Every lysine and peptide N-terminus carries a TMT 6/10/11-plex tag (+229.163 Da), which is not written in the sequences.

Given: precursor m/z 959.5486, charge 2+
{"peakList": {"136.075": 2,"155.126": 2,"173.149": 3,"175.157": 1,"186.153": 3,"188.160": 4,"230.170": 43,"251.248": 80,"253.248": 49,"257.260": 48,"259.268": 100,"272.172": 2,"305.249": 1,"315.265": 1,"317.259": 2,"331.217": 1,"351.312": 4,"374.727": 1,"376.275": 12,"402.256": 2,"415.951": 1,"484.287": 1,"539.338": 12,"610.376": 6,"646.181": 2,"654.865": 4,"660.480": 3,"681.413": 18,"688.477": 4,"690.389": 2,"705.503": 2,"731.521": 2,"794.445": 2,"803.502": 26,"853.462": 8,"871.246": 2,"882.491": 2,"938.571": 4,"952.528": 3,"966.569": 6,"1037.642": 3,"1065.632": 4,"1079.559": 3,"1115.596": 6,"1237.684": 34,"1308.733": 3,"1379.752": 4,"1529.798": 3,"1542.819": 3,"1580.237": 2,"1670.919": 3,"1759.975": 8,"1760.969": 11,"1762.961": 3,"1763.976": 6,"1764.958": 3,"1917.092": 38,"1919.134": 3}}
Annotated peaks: 376.275 [y1], 539.338 [y2], 610.376 [y3], 681.413 [y4], 853.462 [y6], 952.528 [y7], 1115.596 [y8], 794.445 [y10 2+], 331.217 [b1], 688.477 [b2], 803.502 [b3], 966.569 [b4], 1065.632 [b5], 1237.684 [b7], 1308.733 [b8], 654.865 [b8 2+], 1379.752 [b9], 690.389 [b9 2+], 1542.819 [b10], 660.480 [a2], 938.571 [a4], 1037.642 [a5], 136.075 [Imm-Y], 230.170 [whole tag]
Candidates:
  TKDYVGDAAYK [high]
Modified residues: only the fixed ones | Precursor mass error: +0.5 ppm | Matched intensity: 35% | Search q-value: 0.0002

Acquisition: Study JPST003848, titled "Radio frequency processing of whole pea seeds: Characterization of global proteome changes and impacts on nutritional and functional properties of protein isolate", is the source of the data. The sample was obtained from Lathyrus oleraceus subsp. oleraceus. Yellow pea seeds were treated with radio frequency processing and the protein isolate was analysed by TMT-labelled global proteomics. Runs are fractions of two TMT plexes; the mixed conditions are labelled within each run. Conditions of this sample: material: seed protein isolate. Proteolysis was carried out with trypsin. The mass spectrometer used for acquisition was Q Exactive.